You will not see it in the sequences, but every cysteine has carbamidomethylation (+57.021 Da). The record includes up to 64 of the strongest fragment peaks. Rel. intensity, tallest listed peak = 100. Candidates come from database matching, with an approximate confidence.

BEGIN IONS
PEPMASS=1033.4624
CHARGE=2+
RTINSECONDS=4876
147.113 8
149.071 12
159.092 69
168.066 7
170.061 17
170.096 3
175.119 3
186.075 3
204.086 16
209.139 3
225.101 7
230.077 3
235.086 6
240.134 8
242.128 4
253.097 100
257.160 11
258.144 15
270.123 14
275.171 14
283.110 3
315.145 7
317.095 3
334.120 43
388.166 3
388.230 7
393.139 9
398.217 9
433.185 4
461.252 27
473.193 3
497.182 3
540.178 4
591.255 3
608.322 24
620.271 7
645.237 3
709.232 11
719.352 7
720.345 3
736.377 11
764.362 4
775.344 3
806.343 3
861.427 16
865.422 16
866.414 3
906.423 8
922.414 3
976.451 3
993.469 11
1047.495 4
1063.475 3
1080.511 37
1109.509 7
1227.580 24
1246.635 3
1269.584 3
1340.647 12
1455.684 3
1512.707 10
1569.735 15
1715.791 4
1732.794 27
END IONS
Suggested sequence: WM[Oxidation]YGGDLFSQEQFWQK
Confidence: 99%
Modified residues: oxidation on M2 | Chemical formula: C97H128N22O27S | Calculated mass: 2064.9040 Da | Precursor error: +3.0 ppm | Intensity explained: 60% | Bond coverage: 14 of 15 | Protein match: VWFD domain-containing protein (DPMN_105036, A0A9D4H8U5) | Precursor neutral mass: 2064.910 Da | Residues the ladder does not order: W1-M2
Interpreted peaks: 159.092 -> immonium W, 334.120 -> b2, 1080.511 -> y8, 461.252 -> y3, 1732.794 -> y14, 1227.580 -> y9, 608.322 -> y4, 865.422 -> y6, 1569.735 -> y13, 258.144 -> y2-NH3, 270.123 -> b2-CH4SO, 275.171 -> y2, 1340.647 -> y10, 993.469 -> y7, 736.377 -> y5, 257.160 -> y2-H2O, 1512.707 -> y12, 393.139 -> int YGGD, 147.113 -> y1, 719.352 -> y5-NH3, 315.145 -> int WQ, 1715.791 -> y14-NH3, 433.185 -> b3-CH4SO, 1455.684 -> y11, 230.077 -> int GGD, 976.451 -> y7-NH3, 497.182 -> b3, 922.414 -> b8-CH4SO, 591.255 -> int EQFW, 775.344 -> b7-CH4SO, 1063.475 -> y8-NH3

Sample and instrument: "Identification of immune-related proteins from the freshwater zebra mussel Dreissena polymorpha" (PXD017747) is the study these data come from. Derived from Dreissena polymorpha. Peptides were generated by digestion with trypsin. MS/MS acquired on Q Exactive HF.